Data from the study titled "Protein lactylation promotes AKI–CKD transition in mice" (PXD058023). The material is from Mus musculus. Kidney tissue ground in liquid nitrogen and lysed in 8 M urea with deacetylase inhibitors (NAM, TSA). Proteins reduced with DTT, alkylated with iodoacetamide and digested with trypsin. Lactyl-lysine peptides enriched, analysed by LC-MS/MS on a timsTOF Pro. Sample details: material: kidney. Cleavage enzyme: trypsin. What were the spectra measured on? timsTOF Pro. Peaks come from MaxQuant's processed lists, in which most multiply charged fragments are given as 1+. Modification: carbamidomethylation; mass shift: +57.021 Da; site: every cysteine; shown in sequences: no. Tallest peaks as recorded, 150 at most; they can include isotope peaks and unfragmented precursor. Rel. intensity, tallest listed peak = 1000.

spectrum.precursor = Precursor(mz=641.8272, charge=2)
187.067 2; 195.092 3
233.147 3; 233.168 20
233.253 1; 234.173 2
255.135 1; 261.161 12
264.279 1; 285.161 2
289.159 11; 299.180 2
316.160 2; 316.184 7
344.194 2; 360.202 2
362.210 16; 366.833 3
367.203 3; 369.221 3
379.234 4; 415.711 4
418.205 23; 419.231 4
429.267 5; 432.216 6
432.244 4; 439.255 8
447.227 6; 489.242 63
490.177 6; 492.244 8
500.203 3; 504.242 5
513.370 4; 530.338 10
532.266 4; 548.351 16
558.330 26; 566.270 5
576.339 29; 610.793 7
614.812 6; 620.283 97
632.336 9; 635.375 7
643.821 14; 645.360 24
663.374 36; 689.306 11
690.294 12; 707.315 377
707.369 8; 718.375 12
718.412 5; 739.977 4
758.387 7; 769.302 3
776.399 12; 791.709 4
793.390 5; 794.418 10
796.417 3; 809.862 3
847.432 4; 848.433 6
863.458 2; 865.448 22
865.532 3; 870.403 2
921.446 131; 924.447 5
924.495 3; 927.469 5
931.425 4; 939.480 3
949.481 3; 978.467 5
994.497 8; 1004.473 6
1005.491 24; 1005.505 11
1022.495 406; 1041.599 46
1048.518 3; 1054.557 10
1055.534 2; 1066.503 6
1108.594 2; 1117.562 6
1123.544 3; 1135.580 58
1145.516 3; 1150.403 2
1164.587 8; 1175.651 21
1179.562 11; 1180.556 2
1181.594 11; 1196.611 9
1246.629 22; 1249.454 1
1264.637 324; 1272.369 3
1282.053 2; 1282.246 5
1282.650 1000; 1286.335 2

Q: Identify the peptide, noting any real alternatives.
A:
  FLTK[+86.0368]SMAENR (prob. 90%)

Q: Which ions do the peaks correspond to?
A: 289.159 -> y2; 418.205 -> y3; 489.242 -> y4; 620.283 -> y5; 707.315 -> y6; 921.446 -> y7; 1022.495 -> y8; 1135.580 -> y9; 261.161 -> b2; 362.210 -> b3; 576.339 -> b4; 663.374 -> b5; 794.418 -> b6; 865.448 -> b7; 994.497 -> b8; 689.306 -> y6-18; 690.294 -> y6-17; 1117.562 -> y9-18; 344.194 -> b3-18; 558.330 -> b4-18; 645.360 -> b5-18; 776.399 -> b6-18; 847.432 -> b7-18; 233.168 -> a2; 635.375 -> a5; 1282.650 -> prec; 234.173 -> a2+i

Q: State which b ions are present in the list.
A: b2, b3, b4, b5, b6, b7 and b8.